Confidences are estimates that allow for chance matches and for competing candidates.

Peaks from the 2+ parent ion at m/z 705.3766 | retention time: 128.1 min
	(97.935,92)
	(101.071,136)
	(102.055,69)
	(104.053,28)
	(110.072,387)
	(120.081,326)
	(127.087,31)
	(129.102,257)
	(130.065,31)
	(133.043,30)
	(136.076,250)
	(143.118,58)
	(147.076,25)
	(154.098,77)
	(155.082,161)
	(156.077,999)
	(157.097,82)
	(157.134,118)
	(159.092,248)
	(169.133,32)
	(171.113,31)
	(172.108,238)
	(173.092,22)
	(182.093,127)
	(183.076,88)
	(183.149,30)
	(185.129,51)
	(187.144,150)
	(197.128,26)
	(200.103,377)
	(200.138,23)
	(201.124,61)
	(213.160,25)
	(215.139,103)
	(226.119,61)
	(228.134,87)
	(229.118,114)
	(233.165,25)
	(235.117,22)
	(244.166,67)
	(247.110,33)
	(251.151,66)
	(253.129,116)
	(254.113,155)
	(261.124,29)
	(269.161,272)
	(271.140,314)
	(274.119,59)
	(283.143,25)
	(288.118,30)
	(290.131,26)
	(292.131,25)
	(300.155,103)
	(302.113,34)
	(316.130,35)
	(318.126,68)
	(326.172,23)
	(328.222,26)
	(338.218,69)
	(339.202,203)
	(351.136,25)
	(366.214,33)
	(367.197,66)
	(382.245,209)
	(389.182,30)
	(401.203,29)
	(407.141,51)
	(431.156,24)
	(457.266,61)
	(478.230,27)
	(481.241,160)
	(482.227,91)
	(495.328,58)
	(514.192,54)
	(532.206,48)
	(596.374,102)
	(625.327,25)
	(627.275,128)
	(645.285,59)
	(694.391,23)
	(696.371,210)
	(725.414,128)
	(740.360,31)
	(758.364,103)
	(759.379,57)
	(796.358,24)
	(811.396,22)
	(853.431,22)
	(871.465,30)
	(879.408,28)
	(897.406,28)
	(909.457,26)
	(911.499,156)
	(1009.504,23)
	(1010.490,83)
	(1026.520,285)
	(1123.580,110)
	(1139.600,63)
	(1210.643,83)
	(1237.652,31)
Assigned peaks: 156.077 is y1; 110.072 is imm. H; 200.103 is b2; 271.140 is b3; 1026.520 is y8; 269.161 is y2; 159.092 is imm. W; 172.108 is a2; 696.371 is prec-H2O^2; 382.245 is y3; 481.241 is b5-H2O; 911.499 is y7; 254.113 is b3-NH3; 187.144 is internal-TI-CO; 101.071 is a1; 725.414 is y6; 182.093 is b2-H2O; 157.134 is internal-AI-CO; 253.129 is b3-H2O; 229.118 is internal-ID; 1123.580 is b10-H2O; 300.155 is internal-AID; 215.139 is internal-TI; 596.374 is y5; 482.227 is b5-NH3; 183.076 is b2-NH3; 1010.490 is b9-H2O; 1210.643 is y10; 102.055 is imm. E; 367.197 is b4-NH3; 251.151 is y2-H2O; 1139.600 is y9; 201.124 is internal-ID-CO; 457.266 is internal-ETIL; 274.119 is internal-DW-CO; 495.328 is y4; 185.129 is internal-AI; 532.206 is internal-DWET; 316.130 is internal-WE; 302.113 is internal-DW; 366.214 is b4-H2O; 1237.652 is b11-NH3; 897.406 is b8-H2O; 328.222 is internal-TIL; 197.128 is internal-TI-H2O; 796.358 is b7-H2O; 431.156 is internal-DWE
Candidate sequences:
1. QAAIDWETILLH: 99%
Formula: C65H100N16O19
Calculated monoisotopic mass: 1408.7351 Da
Share of listed intensity explained: 67%
Cleavages seen: 10 of 11
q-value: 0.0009
Species: Nematostella vectensis
Precursor neutral mass: 1408.739 Da
Cleavage: one end was not made by the enzyme

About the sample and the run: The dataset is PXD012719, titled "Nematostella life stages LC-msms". The sample is from Nematostella vectensis. Proteins were subjected to digestion with trypsin. How were the spectra acquired? On Q Exactive, using HCD.